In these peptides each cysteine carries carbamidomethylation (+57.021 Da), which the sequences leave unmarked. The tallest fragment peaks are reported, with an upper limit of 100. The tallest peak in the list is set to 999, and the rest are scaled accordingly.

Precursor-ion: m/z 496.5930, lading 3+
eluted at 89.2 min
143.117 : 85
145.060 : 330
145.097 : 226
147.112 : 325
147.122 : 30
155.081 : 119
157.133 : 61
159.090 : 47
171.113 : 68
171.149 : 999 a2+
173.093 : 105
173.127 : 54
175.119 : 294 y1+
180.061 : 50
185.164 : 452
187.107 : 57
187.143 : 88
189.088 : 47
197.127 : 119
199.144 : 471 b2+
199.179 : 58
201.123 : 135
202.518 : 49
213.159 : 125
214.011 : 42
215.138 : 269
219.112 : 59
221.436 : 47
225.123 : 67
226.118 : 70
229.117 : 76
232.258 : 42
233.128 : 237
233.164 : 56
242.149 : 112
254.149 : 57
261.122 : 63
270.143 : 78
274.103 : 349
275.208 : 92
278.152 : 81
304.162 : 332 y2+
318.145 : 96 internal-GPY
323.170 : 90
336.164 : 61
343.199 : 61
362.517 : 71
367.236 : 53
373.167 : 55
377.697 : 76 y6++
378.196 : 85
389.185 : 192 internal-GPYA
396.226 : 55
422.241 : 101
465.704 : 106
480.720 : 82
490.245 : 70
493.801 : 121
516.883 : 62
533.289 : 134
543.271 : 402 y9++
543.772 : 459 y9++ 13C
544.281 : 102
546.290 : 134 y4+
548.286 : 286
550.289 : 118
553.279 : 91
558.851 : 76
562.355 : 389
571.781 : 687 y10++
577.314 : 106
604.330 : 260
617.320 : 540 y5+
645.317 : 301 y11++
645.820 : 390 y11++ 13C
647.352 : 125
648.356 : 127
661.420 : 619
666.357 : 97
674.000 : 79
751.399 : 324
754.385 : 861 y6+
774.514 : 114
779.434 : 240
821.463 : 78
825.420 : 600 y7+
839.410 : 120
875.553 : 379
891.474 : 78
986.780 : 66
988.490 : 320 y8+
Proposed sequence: VVFGPYAHALEER (99%)
Molecular formula: C69H102N18O19; Monoisotopic mass: 1486.7569 Da; Precursor error: +0.2 ppm; Cleavages seen: 10 of 12; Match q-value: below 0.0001; Stretches of unproven order: L10-E11

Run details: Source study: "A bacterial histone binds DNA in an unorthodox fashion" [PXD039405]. Sample conditions: organism: Bdellovibrio bacteriovorus; material: cells; extract: whole cell extract; method: Q Exactive, HCD, 120 min gradient. The protein sample was treated with trypsin for digestion. Spectra were acquired by HCD fragmentation.